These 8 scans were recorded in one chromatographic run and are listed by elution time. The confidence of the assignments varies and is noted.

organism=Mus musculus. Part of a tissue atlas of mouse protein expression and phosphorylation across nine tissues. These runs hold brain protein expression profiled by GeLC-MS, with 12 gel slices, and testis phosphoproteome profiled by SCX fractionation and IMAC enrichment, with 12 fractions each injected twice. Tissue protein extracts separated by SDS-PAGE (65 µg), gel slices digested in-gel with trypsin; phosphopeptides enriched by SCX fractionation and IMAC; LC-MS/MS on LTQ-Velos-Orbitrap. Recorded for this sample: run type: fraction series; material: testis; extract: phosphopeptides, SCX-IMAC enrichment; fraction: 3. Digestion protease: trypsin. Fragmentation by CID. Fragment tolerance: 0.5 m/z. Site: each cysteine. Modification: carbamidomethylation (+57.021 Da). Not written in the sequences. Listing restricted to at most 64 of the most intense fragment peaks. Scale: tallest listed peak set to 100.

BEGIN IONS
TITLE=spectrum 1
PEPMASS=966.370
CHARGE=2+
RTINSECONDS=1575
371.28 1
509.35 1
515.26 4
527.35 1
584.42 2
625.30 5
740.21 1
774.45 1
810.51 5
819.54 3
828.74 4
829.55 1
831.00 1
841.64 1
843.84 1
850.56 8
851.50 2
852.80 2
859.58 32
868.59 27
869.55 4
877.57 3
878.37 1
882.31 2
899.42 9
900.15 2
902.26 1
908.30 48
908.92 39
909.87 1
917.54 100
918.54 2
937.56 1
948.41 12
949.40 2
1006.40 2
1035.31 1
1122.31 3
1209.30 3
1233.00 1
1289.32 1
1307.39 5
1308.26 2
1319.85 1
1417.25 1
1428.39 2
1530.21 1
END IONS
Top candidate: SSARLS(ph)QSS(ph)QDSS(ph)PVR
Certainty: moderate, 75%
Other candidates: SSARLS(ph)QSS(ph)QDS(ph)SPVR - very weak, 10%; SSARLS(ph)QS(ph)SQDSS(ph)PVR - very weak, 5%
The fragments leave the site open.
Observed mass: 1930.725 Da
Assigned peaks (first sequence): {"b(5)": 515.26, "y(5)-H3PO4": 527.35, "b(6)-H3PO4": 584.42, "y(5)": 625.30, "b(7)": 810.51, "y(7)-H2O": 850.56, "y(7)-H2O+i": 851.50, "y(7)": 868.59, "y(7)+i": 869.55, "p-H3PO4(2+)": 917.54, "y(9)": 1122.31, "b(11)-H3PO4": 1209.30, "b(11)": 1307.39, "b(11)+i": 1308.26}

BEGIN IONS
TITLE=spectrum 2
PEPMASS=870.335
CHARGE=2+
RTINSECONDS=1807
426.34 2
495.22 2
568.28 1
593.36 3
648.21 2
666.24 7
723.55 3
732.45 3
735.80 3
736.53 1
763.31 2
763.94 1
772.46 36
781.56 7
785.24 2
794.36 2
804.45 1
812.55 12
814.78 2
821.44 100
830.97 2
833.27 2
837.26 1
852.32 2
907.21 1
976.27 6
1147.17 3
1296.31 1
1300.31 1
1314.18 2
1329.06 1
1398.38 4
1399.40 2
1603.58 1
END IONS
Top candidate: GIVRS(ph)PCGS(ph)PTGS(ph)PK
Certainty: strong, 95%
Other candidates: GIVRS(ph)PCGS(ph)PT(ph)GSPK - very weak, 5%
The fragments leave the site open.
Mods: phosphorylation on S5, phosphorylation on S9 and phosphorylation on S13
Explained intensity: 60%
Backbone bonds with an ion: 4 of 14
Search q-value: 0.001
Observed mass: 1738.655 Da
Order not fixed by the main ion series: G1-I2, R4-S5, P6-S9, P10-K15
Assigned peaks (first sequence): {"b(5)-H3PO4": 495.22, "y(6)-H3PO4": 568.28, "b(5)": 593.36, "y(6)": 666.24, "y(12)(2+)": 735.80, "y(13)(2+)": 785.24, "p-H3PO4(2+)": 821.44, "b(9)-H3PO4": 976.27, "y(10)": 1147.17, "b(13)-H3PO4": 1398.38, "b(13)-H3PO4+i": 1399.40}

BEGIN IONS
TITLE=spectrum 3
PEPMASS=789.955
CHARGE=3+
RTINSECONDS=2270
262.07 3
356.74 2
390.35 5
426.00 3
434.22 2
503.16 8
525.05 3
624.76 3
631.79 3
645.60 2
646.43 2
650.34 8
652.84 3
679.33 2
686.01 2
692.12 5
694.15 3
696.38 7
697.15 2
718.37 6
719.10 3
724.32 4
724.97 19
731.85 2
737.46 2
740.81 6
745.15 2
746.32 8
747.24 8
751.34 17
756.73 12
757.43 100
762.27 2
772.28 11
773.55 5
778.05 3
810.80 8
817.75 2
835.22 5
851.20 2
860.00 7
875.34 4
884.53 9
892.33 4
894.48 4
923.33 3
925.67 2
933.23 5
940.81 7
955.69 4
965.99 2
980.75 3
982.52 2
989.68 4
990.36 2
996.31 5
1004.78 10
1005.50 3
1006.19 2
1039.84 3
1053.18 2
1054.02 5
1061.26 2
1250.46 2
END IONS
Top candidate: SRVNS(ph)S(ph)GESGGES(ph)DEFLQSR
Certainty: very weak, 25%
Other candidates: S(ph)RVNS(ph)SGESGGES(ph)DEFLQSR - very weak, 15%; S(ph)RVNSS(ph)GESGGES(ph)DEFLQSR - very weak, 15%; SRVNS(ph)S(ph)GES(ph)GGESDEFLQSR - very weak, 10%
The fragments leave the site open.
Observed mass: 2366.843 Da
Assigned peaks (first sequence): {"y(2)": 262.07, "y(4)": 503.16, "y(5)": 650.34, "y(11)(2+)": 652.84, "y(12)(2+)": 696.38, "b(14)-H3PO4(2+)": 746.32, "p-H3PO4(3+)": 757.43, "b(15)-H3PO4(2+)": 810.80, "b(15)(2+)": 860.00, "b(16)-H3PO4(2+)": 884.53, "y(7)": 894.48, "b(16)(2+)": 933.23, "b(17)-H3PO4(2+)": 940.81}

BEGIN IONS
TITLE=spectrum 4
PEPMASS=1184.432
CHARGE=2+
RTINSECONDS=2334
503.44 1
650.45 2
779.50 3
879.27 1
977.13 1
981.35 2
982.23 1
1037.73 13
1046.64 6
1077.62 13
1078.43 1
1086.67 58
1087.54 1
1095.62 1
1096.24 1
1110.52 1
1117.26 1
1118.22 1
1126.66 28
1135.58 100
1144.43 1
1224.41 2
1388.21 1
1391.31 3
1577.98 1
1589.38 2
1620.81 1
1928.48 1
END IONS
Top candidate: S(ph)RVNS(ph)SGES(ph)GGESDEFLQSR
Certainty: very weak, 30%
Other candidates: S(ph)RVNSS(ph)GES(ph)GGESDEFLQSR - very weak, 30%; SRVNS(ph)S(ph)GES(ph)GGESDEFLQSR - very weak, 25%
The fragments leave the site open.
Observed mass: 2366.849 Da
Assigned peaks (first sequence): {"y(6)": 779.50, "b(8)-H3PO4": 879.27, "b(9)-H3PO4": 1046.64, "y(9)": 1110.52, "p-H3PO4(2+)": 1135.58, "y(12)": 1391.31, "b(14)": 1589.38}

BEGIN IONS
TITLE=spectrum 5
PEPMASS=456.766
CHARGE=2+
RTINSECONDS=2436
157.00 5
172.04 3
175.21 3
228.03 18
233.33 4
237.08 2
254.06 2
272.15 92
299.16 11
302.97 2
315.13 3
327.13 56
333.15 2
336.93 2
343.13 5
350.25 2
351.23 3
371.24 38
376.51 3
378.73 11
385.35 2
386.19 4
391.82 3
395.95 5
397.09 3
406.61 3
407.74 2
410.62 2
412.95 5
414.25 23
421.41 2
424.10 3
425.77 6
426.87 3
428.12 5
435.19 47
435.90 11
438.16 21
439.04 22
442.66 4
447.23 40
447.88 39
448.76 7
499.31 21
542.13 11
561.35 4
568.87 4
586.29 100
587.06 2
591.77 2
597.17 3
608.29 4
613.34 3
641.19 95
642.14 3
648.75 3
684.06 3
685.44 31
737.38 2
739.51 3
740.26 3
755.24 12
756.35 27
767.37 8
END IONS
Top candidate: (carb)-LAVSQVPR
Certainty: strong, 90%
Mods: carbamylation on the N-terminus
Explained intensity: 66%
Backbone bonds with an ion: 7 of 7
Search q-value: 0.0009
Observed mass: 911.517 Da
Order not fixed by the main ion series: none
Assigned peaks: {"y(1)": 175.21, "b(2)": 228.03, "y(2)": 272.15, "a(3)": 299.16, "b(3)": 327.13, "y(3)": 371.24, "y(7)(2+)": 378.73, "b(4)": 414.25, "p-H2O(2+)": 447.88, "y(4)": 499.31, "b(5)": 542.13, "y(5)": 586.29, "b(6)": 641.19, "b(6)+i": 642.14, "y(6)": 685.44, "y(7)": 756.35}

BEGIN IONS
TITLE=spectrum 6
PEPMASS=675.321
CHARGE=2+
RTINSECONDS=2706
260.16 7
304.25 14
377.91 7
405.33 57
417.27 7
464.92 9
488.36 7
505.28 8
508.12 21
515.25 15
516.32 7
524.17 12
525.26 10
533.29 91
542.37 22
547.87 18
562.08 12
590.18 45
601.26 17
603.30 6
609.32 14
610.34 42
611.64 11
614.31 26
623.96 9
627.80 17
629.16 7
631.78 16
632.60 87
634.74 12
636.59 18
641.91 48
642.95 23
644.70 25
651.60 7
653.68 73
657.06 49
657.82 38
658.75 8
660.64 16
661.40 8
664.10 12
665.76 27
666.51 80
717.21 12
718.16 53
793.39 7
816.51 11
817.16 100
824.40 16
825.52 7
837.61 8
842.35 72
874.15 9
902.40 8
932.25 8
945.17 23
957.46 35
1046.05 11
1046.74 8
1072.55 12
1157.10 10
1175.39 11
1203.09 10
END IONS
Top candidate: (carb)-SFDDPIVQTER
Certainty: strong, 90%
Mods: carbamylation on the N-terminus
Explained intensity: 49%
Backbone bonds with an ion: 9 of 10
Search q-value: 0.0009
Observed mass: 1348.627 Da
Order not fixed by the main ion series: P5-I6
Assigned peaks: {"b(2)-H2O": 260.16, "y(2)": 304.25, "y(3)": 405.33, "b(4)": 508.12, "y(4)-H2O": 515.25, "y(4)": 533.29, "y(10)(2+)": 610.34, "y(5)-H2O": 614.31, "y(5)": 632.60, "p-H2O(2+)": 666.51, "b(6)": 718.16, "b(7)": 817.16, "y(7)-H2O": 824.40, "y(7)": 842.35, "y(8)": 957.46, "y(9)": 1072.55, "b(10)": 1175.39}

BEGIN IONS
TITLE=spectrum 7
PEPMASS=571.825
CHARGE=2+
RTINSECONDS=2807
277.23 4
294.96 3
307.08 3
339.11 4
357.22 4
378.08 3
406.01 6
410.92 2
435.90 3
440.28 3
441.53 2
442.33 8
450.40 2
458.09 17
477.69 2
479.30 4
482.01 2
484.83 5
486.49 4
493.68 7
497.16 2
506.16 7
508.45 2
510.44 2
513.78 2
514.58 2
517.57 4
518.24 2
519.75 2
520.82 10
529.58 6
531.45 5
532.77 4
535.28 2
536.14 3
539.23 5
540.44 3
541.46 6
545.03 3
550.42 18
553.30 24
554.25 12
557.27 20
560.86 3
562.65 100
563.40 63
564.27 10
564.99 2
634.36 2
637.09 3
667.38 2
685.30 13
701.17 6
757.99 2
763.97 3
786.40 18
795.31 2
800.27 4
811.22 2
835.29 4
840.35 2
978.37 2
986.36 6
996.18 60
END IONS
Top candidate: (carb)-LSLTQDPVVK
Certainty: strong, 90%
Mods: carbamylation on the N-terminus
Explained intensity: 49%
Backbone bonds with an ion: 6 of 9
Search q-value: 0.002
Observed mass: 1141.635 Da
Order not fixed by the main ion series: S2-L3, P7-V9
Assigned peaks: {"b(3)-H2O": 339.11, "b(3)": 357.22, "b(4)-H2O": 440.28, "y(4)": 442.33, "b(4)": 458.09, "y(5)-H2O": 539.23, "y(5)": 557.27, "p-H2O(2+)": 562.65, "y(6)": 685.30, "b(6)": 701.17, "y(7)": 786.40, "b(9)-H2O": 978.37, "y(9)": 986.36, "b(9)": 996.18}

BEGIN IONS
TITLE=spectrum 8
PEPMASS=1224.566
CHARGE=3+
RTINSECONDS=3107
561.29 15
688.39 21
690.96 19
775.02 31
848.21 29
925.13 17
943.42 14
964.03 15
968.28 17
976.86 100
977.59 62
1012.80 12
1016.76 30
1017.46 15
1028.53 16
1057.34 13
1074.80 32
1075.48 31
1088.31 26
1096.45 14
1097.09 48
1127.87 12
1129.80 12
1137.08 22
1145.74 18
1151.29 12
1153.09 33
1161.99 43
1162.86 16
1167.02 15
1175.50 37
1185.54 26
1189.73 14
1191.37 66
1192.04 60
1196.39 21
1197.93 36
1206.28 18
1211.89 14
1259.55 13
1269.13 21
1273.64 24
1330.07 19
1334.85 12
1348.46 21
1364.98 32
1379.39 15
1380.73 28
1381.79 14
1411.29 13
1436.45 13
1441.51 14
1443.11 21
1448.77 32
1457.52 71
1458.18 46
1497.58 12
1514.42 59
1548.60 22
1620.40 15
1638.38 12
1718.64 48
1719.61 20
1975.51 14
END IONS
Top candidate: S(ph)LS(ph)PVLPAAHGSAPASDPCFPAPSPAPAATPPEAFK picked at isotope +1
Certainty: strong, 90%
Mods: phosphorylation on S1 and phosphorylation on S3
Explained intensity: 51%
Backbone bonds with an ion: 12 of 35
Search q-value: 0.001
Observed mass: 3670.676 Da (M+1 peak)
Order not fixed by the main ion series: S1-S3, P4-V5, P7-S12, P14-D17, P18-F20, P21-A22, P23-S24, P25-A26, P27-A29, P31-K36
Assigned peaks: {"y(6)": 688.39, "y(14)(2+)": 690.96, "y(16)(2+)": 775.02, "y(19)(2+)": 976.86, "b(20)-H3PO4(2+)": 1012.80, "y(10)": 1028.53, "y(33)(3+)": 1075.48, "b(22)-H3PO4(2+)": 1097.09, "b(22)-H2O(2+)": 1137.08, "b(23)-H3PO4(2+) or b(22)(2+)": 1145.74, "y(23)(2+)": 1161.99, "b(23)-H2O(2+)": 1185.54, "p-H3PO4(3+)": 1191.37, "y(12)": 1196.39, "y(24)(2+)": 1197.93, "b(12)-H2O": 1259.55, "b(13)": 1348.46, "y(14)": 1380.73, "y(14)+i": 1381.79, "b(29)(2+)": 1441.51, "b(30)-H3PO4(2+)": 1443.11, "y(30)(2+)": 1457.52, "y(31)(2+)": 1514.42, "y(16)": 1548.60, "b(17)": 1718.64, "b(17)+i": 1719.61}